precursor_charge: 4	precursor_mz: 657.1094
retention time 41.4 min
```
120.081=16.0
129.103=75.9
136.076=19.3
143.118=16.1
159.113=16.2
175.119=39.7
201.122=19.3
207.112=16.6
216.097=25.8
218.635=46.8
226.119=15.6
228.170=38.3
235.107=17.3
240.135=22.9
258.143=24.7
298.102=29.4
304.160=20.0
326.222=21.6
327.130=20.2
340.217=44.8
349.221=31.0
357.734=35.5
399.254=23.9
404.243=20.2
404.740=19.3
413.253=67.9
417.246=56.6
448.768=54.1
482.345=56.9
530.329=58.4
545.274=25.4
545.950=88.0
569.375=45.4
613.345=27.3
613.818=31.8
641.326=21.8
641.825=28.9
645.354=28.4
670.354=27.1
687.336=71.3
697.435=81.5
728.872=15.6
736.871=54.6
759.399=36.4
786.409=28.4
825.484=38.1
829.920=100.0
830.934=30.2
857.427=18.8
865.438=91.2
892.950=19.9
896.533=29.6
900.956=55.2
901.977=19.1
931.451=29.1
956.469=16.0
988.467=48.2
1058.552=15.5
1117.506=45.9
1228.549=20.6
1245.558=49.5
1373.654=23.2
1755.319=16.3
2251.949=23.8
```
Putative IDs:
#1 IRVLSQQAASVVKQEGGDNDLIER (0.99)
Modified residues: none
Monoisotopic mass: 2624.3882 Da
Protein: Adenylosuccinate lyase (ADSL, P30566)
Protein's organism: Homo sapiens
Neutral mass: 2624.408 Da
Residues whose order the peaks leave open: I1-L4, G17-D18
Fragment assignments:
mz,ion
175.119,y1
201.122,internal-LS
216.097,internal-SQ
228.170,internal-VK
240.135,internal-ASV-18
258.143,internal-ASV
304.160,y2
340.217,b6-18^2
349.221,b6^2
404.243,b7-18^2
404.740,b7-17^2
413.253,b7^2
417.246,y3
448.768,b8^2
482.345,b4
530.329,y4
569.375,b5
645.354,y5
687.336,y12^2
697.435,b6
736.871,y13^2
759.399,y6
786.409,y14^2
829.920,y15^2
865.438,y16^2
896.533,b8
900.956,y17^2
931.451,y8
956.469,y18-17^2
988.467,y9
1117.506,y10
1228.549,y11-17
1245.558,y11
1373.654,y12

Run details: Sampled organism(s): Homo sapiens. The protein sample was treated with trypsin for digestion. Fragmentation: HCD; instrument: Q Exactive.